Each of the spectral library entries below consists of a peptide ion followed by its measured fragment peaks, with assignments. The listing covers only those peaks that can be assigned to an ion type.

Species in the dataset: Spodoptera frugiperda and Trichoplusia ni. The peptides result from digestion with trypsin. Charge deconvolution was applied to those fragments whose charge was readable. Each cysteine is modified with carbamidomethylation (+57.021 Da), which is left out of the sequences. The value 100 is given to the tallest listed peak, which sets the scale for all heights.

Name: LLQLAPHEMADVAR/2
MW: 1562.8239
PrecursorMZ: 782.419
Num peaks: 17
175.119 2 y1
199.182 3 a2
214.154 2 int(LQ-CO)
227.175 4 b2
242.151 4 int(LQ)
313.186 3 int(QLA)
345.225 8 y3
355.235 26 b3
426.272 3 int(LQLA)
464.721 3 y8^2+
513.246 9 y9^2+
660.826 3 y12-NH3^2+
662.331 3 y6
791.376 3 y7
1025.484 100 y9
1096.517 27 y10
1209.608 14 y11
Match confidence: firm, 99%